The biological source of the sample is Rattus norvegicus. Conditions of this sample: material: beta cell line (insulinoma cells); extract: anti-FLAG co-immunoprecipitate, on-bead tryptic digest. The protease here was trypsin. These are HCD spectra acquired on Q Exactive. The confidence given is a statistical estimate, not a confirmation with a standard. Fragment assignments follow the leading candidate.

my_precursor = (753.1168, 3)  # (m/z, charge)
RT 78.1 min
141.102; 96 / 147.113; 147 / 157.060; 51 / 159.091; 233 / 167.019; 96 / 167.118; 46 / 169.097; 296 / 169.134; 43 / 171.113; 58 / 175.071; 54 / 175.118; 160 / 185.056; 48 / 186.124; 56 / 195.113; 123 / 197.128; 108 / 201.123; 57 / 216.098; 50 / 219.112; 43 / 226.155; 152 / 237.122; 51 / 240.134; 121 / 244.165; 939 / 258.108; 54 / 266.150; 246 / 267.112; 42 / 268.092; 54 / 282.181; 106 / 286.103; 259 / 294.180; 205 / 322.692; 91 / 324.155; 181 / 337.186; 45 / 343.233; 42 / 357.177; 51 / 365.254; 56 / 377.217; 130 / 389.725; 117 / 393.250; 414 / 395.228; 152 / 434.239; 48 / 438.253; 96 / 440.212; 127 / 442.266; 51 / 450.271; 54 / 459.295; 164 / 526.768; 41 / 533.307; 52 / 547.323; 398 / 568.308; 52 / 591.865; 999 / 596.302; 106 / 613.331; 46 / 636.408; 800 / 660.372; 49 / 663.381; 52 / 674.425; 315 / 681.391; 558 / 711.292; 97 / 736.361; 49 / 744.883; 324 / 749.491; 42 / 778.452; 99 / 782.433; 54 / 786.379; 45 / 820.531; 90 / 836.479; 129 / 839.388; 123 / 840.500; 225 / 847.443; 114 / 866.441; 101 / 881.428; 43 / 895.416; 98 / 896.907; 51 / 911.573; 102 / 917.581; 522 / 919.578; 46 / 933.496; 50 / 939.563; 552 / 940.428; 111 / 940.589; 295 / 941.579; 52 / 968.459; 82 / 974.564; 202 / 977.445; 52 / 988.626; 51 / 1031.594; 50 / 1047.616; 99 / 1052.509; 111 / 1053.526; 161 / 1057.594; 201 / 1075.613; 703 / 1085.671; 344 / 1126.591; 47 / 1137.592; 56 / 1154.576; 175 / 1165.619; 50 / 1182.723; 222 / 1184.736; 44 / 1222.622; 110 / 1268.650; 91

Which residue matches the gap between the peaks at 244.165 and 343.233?
Delta = 99.068; match: valine (V) (residue mass 99.068).

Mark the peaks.
y1 = 147.113; y2 = 244.165; y3 = 343.233; y6 = 636.408; y7 = 749.491; y8 = 820.531; y9 = 917.581; y9^2 = 459.295; y10 = 988.626; y11 = 1085.671; y12 = 1182.723; y12^2 = 591.865; b4 = 442.266; b7 = 681.391; b8 = 778.452; b8^2 = 389.725; b9^2 = 438.253; b10 = 974.564; b11 = 1075.613; y2-H2O = 226.155; b7-H2O = 663.381; b11-H2O = 1057.594; a11 = 1047.616; PA-CO internal = 141.102; PP-CO internal = 167.118; PA internal = 169.097; PV-CO internal = 169.134; PP internal = 195.113; PV internal = 197.128; VT internal = 201.123; PAA internal = 240.134; APP internal = 266.150; PAL internal = 282.181; PPV internal = 294.180; PAAP internal = 337.186; PPVV internal = 393.250; PPVT internal = 395.228; PAAPP internal = 434.239; PAPAL internal = 450.271; PAAPPV internal = 533.307; PPAPAL internal = 547.323

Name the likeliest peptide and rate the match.
1. LKAEPAAPPVTPPAPALPPVVPK (confidence 99%)